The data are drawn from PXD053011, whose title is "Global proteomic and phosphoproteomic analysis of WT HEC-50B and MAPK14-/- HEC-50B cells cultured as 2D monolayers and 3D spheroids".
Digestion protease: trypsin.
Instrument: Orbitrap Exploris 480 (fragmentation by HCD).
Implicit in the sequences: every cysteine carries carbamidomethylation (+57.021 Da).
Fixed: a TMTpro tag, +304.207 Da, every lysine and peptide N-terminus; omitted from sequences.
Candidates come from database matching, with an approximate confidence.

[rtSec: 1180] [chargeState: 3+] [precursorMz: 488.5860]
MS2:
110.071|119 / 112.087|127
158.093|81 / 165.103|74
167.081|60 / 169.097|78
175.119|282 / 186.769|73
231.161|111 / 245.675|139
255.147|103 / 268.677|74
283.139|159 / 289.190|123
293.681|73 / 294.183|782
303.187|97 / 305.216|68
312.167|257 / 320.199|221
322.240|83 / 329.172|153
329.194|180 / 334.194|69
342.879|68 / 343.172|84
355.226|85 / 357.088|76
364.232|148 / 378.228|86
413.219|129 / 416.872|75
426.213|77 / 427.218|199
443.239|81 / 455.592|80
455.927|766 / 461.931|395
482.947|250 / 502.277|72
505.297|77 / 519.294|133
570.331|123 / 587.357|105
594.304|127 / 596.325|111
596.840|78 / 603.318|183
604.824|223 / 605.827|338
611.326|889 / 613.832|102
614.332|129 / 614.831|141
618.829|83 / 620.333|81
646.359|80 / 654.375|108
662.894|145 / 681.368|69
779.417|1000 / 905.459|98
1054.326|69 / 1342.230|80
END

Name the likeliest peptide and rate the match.
1. RGS[Phospho]PAPANPGR [99%]

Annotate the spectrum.
175.119 is y1+ +R, 329.194 is y3+ +PG, 165.103 is y3++, 443.239 is y4+ +N, 611.326 is y6+ +PA, 779.417 is y8+ +PA, 231.161 is b1++ +R, 343.172 is b3++ +GS[Phospho], 427.218 is b5++ +PA, 158.093 is y1-NH3+, 312.167 is y3-NH3+, 426.213 is y4-NH3+, 594.304 is y6-NH3+, 905.459 is y10-H3PO4+, 587.357 is b3-H3PO4+, 294.183 is b3-H3PO4++, 378.228 is b5-H3PO4++, 519.294 is b8-H3PO4++, 596.325 is b10-H3PO4++, 455.927 is p-H3PO4+++, 169.097 is int PA, 283.139 is int PAN, 112.087 is imm R-NH3, 305.216 is whole tag

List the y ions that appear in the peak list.
y1, y3, y4, y6 and y8.

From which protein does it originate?
Ribosomal protein S6 kinase alpha-4 (RPS6KA4, O75676), residues 743 to 753.